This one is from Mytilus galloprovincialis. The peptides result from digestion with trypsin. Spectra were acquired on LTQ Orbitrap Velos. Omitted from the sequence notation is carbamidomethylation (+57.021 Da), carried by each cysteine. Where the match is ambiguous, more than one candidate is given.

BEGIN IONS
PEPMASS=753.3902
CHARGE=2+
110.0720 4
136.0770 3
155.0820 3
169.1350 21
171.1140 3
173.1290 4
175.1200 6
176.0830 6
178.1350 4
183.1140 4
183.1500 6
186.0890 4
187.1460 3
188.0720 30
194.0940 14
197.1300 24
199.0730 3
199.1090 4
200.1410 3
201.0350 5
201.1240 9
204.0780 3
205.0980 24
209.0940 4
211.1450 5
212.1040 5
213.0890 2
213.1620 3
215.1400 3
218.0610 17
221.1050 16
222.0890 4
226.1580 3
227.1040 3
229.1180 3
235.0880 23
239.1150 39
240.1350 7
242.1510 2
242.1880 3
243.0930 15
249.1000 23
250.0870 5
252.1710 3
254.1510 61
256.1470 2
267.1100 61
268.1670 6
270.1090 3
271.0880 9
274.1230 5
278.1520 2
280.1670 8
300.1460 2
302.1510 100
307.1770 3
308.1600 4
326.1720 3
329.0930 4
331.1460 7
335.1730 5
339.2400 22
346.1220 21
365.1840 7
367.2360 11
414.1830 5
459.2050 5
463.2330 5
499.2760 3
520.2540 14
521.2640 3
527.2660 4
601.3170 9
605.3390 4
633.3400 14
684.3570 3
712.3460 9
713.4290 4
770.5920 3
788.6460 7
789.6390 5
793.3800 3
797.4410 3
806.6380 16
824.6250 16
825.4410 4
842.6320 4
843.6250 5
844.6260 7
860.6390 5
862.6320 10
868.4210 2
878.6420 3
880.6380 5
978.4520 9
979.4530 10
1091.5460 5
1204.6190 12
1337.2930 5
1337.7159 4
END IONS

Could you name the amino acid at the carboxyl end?
W (tryptophan).

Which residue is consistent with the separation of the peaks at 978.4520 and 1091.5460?
The separation is 113.0940, consistent with leucine or isoleucine (L/I) at residue mass 113.0841.

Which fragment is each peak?
205.0980 is y1 +W, 302.1510 is y2 +P, 267.1100 is b2 +HE, 463.2330 is b4 +PV, 520.2540 is b5 +G, 633.3400 is b6 +I, 978.4520 is b9 +CGQ, 1091.5460 is b10 +I, 1204.6190 is b11 +I, 249.1000 is b2-H2O, 239.1150 is a2, 254.1510 is internal PVG, 308.1600 is internal EPV-H2O, 326.1720 is internal EPV, 331.1460 is internal GIC, 346.1220 is internal CGQ, 367.2360 is internal PVGI, 459.2050 is internal ICGQ, 527.2660 is internal PVGIC, 110.0720 is immonium H, 979.4530 is b9 isotope

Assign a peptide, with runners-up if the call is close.
1) HEPVGICGQIIPW - 0.99

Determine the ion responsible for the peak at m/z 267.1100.
That's b2 at m/z 267.1100, in other words the first 2 residues (HE), charge 1+.

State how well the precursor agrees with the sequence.
Calc. m/z 753.3821, error +10.7 ppm.

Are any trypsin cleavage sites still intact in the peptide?
No missed cleavages.